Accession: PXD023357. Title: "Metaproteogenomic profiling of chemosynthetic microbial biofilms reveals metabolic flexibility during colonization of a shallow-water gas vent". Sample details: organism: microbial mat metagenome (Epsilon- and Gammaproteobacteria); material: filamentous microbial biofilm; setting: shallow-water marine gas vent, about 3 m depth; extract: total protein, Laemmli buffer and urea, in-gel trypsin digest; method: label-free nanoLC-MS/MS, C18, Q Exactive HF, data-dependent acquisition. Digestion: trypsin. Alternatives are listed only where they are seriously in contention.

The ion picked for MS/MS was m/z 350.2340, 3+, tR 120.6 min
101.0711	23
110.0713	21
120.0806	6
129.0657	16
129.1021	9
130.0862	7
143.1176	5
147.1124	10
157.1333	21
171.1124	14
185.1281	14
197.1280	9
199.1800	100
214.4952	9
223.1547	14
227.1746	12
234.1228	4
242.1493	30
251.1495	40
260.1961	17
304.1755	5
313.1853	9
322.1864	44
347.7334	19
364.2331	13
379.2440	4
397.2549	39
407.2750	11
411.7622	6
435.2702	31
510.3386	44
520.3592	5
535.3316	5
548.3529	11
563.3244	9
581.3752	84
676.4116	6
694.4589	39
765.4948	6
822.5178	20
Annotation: 147.1124 y1 +K, 260.1961 y2 +L, 397.2549 y3 +H, 510.3386 y4 +I, 581.3752 y5 +A, 694.4589 y6 +L, 347.7334 y6++, 765.4948 y7 +A, 822.5178 y8 +G, 411.7622 y8++, 227.1746 b2 +LI, 129.1021 y1-H2O, 130.0862 y1-NH3, 379.2440 y3-H2O, 199.1800 a2, 101.0711 GA-CO internal, 129.0657 GA internal, 143.1176 IG-CO internal, 157.1333 AL-CO internal, 171.1124 IG internal, 185.1281 AL internal, 223.1547 IH-CO internal, 242.1493 IGA internal, 251.1495 IH internal, 313.1853 GALA internal, 322.1864 AIH internal, 364.2331 IHL internal, 435.2702 LAIH internal, 110.0713 immonium H
Interpretation: LIGALAIHLK (confidence 0.99)
PTMs: none; Molecular formula: C50H89N13O11; Theoretical neutral mass: 1047.6805 Da; Intensity explained: 90%; Cleavages seen: 8 of 9